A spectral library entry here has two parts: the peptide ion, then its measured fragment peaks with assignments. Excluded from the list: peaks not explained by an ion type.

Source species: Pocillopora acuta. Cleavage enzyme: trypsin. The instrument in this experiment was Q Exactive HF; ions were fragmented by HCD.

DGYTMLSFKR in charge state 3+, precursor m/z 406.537
86.097   100 imm. L/I; 88.040   26 a1+; 104.053   10 imm. M; 120.081   57 imm. F; 136.076   89 imm. Y;
145.061   15 a2+; 173.055   7 b2+; 175.119   20 y1+; 205.100   29 internal-TM-CO; 233.095   14 internal-TM;
237.123   10 internal-YT-CO; 265.118   4 internal-YT; 269.161   7 y4++; 325.703   11 y5++; 391.223   10 y6++;
441.745   17 y7++; 450.283   8 y3+; 537.314   46 y4+; 650.398   53 y5+; 781.438   17 y6+;
882.489   9 y7+
ID confidence: 99%